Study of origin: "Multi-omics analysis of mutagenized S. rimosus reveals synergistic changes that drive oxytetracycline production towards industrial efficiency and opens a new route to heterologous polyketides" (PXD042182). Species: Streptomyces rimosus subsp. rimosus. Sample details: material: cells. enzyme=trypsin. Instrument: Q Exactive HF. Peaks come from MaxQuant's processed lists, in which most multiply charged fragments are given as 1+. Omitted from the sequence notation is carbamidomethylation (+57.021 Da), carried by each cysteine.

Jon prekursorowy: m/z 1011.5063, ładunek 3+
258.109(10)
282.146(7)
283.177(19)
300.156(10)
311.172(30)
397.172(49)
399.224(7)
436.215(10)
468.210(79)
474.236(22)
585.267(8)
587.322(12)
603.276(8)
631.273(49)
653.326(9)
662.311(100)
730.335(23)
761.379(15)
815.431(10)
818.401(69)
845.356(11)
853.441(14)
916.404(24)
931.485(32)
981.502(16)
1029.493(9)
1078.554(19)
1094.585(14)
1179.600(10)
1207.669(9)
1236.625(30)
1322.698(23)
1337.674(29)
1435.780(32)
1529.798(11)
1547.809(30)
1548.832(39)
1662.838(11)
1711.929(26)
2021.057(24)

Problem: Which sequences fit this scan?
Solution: {"[-17.0265]-QVADAYVDALVELDPITGTFLGVPESSSR": "very strong, 99%"}

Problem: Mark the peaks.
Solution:
662.311,y(6)
468.210,b(5)
818.401,y(8)
397.172,b(4)
631.273,b(6)
931.485,y(9)
1236.625,y(12)
1547.809,y(15)
1337.674,y(13)
916.404,b(9)
730.335,b(7)
1078.554,y(10)
761.379,y(7)
1094.585,y(21)++
1662.838,y(16)
1529.798,y(15)-H2O
1179.600,y(11)
258.109,ADA internal
300.156,DAL internal
436.215,y(4)
1029.493,b(10)
603.276,a(6)
399.224,VDAL internal
282.146,b(3)

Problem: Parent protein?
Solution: DUF885 domain-containing protein (SRIMR7_37235, A0ABY3ZEA7), residues 15 to 43.

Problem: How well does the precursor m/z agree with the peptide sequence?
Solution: Calculated m/z: 1011.5081; error: -1.8 ppm.

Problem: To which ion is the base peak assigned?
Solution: m/z 662.311 is assigned as y(6), that is, the last 6 residues (PESSSR), charge 1+.

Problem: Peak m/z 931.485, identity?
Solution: The ion at m/z 931.485 is y(9), corresponding to the last 9 residues (LGVPESSSR), charge 1+.